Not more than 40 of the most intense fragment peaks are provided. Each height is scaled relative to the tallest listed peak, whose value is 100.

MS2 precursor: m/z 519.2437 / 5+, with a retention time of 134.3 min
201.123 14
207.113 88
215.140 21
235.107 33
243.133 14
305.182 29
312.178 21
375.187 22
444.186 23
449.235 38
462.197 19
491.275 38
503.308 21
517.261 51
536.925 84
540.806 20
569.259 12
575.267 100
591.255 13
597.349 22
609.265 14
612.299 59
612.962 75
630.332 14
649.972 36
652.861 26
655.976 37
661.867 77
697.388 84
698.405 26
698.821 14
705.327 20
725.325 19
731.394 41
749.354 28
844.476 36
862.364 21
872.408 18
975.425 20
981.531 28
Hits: {"STGSFFELDGRPFC(cam)ELHYHHR": "fairly confident, 90%"}
Molecular formula: C116H162N34O33S
Error: +2.2 ppm
Matched intensity: 36%
Cleavages seen: 8 of 20
Taxon: Homo sapiens
Measured neutral mass: 2591.182 Da
Order not shown by the fragments: S1-F6, G10-L16, H20-R21
Marked peaks:
201.123 14 ?
207.113 88 ?
215.140 21 ?
235.107 33 ?
243.133 14 ?
305.182 29 ?
312.178 21 y2
375.187 22 y5++
444.186 23 ?
449.235 38 y3
462.197 19 b5-H2O
491.275 38 ?
503.308 21 ?
517.261 51 ?
536.925 84 y12+++
540.806 20 ?
569.259 12 ?
575.267 100 y13+++
591.255 13 ?
597.349 22 ?
609.265 14 b6-H2O
612.299 59 y4
612.962 75 y14+++
630.332 14 ?
649.972 36 ?
652.861 26 ?
655.976 37 y15+++
661.867 77 ?
697.388 84 ?
698.405 26 ?
698.821 14 ?
705.327 20 ?
725.325 19 ?
731.394 41 ?
749.354 28 y5
844.476 36 ?
862.364 21 ?
872.408 18 ?
975.425 20 ?
981.531 28 ?

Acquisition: The material is from Homo sapiens. Sample details: material: peripheral blood mononuclear cell nuclear extract; treatment: none (nuclear proteome); extract: nuclear extract, FASP digest; method: label-free, SAX fractionation; fraction: SAX pH 5. These are HCD spectra.